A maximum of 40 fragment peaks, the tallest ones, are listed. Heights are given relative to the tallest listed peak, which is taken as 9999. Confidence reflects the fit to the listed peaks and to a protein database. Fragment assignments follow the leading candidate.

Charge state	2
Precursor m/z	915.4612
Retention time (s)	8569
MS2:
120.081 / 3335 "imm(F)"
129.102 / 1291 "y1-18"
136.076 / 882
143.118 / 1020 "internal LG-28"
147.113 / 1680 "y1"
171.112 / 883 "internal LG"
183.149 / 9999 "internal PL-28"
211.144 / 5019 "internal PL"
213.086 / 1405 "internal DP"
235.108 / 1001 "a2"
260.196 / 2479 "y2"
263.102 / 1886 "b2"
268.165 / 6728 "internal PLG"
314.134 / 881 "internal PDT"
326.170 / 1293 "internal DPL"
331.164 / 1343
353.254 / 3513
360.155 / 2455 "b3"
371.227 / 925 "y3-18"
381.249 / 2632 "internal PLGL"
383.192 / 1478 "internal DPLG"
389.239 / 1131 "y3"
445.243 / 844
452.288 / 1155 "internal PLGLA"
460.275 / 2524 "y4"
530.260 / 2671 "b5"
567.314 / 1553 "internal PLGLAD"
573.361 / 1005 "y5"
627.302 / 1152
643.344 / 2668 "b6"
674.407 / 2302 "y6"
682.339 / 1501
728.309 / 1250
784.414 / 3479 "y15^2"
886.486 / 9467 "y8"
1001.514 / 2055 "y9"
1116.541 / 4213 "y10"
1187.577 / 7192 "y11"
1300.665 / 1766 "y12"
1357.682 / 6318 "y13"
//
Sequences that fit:
  FDPLGLADDPDTLAELK [99%]
PTMs: none
Precursor mass error: -0.9 ppm
Share of listed intensity explained: 90%
Bond coverage: 14 of 16
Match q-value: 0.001

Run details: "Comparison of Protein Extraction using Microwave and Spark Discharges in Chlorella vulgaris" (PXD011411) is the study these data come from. Derived from Chlorella vulgaris. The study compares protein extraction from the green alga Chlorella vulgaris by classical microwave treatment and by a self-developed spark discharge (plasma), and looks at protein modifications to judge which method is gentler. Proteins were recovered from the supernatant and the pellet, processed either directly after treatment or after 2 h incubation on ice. Pellets bead-homogenised in TRIS/NaCl/TCEP buffer with CHAPS rinse; acetone precipitation, TCEP reduction, iodoacetamide alkylation, trypsin digestion, C18 stage-tip desalting; nano-LC reversed-phase C18 245 min gradient on Q Exactive, DDA Top10 HCD, label-free. Sample details: material: whole cells; treatment: spark discharge; extract: pellet; time: directly processed. Digestion was done with trypsin. MS instrument: Q Exactive | fragmentation: HCD.